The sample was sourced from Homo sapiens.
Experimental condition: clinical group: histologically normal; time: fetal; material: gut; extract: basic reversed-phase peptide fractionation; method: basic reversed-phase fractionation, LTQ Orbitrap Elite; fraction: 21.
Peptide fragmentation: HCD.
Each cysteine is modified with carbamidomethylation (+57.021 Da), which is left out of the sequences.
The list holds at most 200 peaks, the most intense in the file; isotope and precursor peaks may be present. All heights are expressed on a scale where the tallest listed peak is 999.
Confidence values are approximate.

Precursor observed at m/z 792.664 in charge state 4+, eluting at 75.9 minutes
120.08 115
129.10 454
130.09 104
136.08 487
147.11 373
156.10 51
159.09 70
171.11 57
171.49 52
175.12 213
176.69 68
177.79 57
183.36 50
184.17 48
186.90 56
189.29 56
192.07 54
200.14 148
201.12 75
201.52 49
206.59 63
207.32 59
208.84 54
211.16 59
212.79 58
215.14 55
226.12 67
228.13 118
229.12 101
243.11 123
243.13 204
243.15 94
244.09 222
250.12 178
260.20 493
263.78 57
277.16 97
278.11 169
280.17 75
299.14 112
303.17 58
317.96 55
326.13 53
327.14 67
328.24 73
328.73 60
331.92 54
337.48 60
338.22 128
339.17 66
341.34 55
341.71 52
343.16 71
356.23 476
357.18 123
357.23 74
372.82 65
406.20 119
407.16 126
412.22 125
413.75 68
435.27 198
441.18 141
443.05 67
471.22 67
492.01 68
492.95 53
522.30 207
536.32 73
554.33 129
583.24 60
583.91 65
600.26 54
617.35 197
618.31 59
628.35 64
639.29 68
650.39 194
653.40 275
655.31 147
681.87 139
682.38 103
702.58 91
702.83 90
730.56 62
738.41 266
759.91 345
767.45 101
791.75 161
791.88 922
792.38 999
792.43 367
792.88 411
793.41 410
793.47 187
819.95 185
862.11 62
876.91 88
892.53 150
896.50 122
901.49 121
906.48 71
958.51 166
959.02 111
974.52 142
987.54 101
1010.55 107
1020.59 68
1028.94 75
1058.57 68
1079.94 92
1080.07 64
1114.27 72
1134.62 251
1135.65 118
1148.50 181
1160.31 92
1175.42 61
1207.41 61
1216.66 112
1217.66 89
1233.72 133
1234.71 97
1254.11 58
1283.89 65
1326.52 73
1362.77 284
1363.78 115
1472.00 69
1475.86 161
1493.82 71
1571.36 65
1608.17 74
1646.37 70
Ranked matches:
1. KNIPTVNENLENYYLEVNQLEKFDIK	near certain
Modifications: none | Molecular formula: C143H223N35O46 | Share of listed intensity explained: 46% | Bond coverage: 20 of 25 | From protein: Lumican (LUM, P51884) | Taxon: Homo sapiens | Observed mass: 3166.627 Da | Residues the ladder does not order: K1-N2, P4-T5, L10-E11, L20-E21, F23-D24
Assigned peaks:
120.08	imm(F)
129.10	y1-H2O
130.09	y1-NH3
136.08	imm(Y)
147.11	y1
201.12	int TV
226.12	b2-NH3
229.12	int EV
243.13	int LE
243.15	b2
244.09	int NE
260.20	y2
277.16	int YL
278.11	int NY
299.14	int YY-CO
327.14	int YY
328.24	a3
338.22	b3-H2O
339.17	int ENL-H2O
343.16	int VNE
356.23	b3
357.18	int ENL
357.23	b3+i
406.20	int YLE
407.16	int ENY
412.22	int PTVN
435.27	b4-H2O
441.18	int NYY
471.22	int NENL
522.30	y4
536.32	b5-H2O
554.33	b5
617.35	y10(2+)
618.31	b11-NH3(2+)
650.39	y5
653.40	b6
655.31	int PTVNEN
681.87	y11(2+)
682.38	y11(2+)+i
738.41	y12(2+)
767.45	b7
819.95	y13(2+)
892.53	y7
896.50	b8
901.49	y14(2+)
958.51	y15(2+)
959.02	y15(2+)+i
1010.55	b9
1020.59	y8
1134.62	y9
1216.66	y10-NH3
1217.66	y10-NH3+i